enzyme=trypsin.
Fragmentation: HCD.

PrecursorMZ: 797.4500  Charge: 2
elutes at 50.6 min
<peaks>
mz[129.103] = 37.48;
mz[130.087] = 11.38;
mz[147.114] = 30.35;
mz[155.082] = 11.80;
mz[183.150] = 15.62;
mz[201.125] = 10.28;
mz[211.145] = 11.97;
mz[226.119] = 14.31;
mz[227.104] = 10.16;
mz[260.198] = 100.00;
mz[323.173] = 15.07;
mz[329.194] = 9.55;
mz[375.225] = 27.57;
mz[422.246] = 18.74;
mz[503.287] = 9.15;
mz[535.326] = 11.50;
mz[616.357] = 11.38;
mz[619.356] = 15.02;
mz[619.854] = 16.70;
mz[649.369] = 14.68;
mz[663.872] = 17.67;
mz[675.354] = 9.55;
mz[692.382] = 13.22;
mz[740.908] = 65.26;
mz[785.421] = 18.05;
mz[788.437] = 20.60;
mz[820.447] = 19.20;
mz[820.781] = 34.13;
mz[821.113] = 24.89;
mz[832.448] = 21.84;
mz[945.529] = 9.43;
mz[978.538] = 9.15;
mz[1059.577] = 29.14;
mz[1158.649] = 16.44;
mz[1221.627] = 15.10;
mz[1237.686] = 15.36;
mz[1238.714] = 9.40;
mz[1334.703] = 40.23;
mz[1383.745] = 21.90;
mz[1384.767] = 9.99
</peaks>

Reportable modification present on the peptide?
Yes: deamidation on N13.

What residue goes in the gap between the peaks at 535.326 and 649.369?
The gap equals 114.043 and corresponds to asparagine (N), which has a residue mass of 114.043.

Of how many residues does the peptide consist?
Peptide length = 15 residues.

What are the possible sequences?
- LPGPAVNLSEIQN[+0.9840]IK	99%

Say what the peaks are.
147.114: y1; 260.198: y2; 375.225: y3; 503.287: y4; 832.448: y7; 945.529: y8; 1059.577: y9; 1158.649: y10; 663.872: y12++; 1383.745: y13; 692.382: y13++; 740.908: y14++; 211.145: b2; 535.326: b6; 649.369: b7; 978.538: b10; 1334.703: b13; 129.103: y1-H2O; 130.087: y1-NH3; 183.150: a2; 788.437: precursor-H2O++; 155.082: int PG; 201.125: int LS; 226.119: int GPA; 323.173: int PGPA

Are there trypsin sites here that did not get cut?
The peptide contains none.

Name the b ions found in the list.
b2, b6, b7, b10 and b13.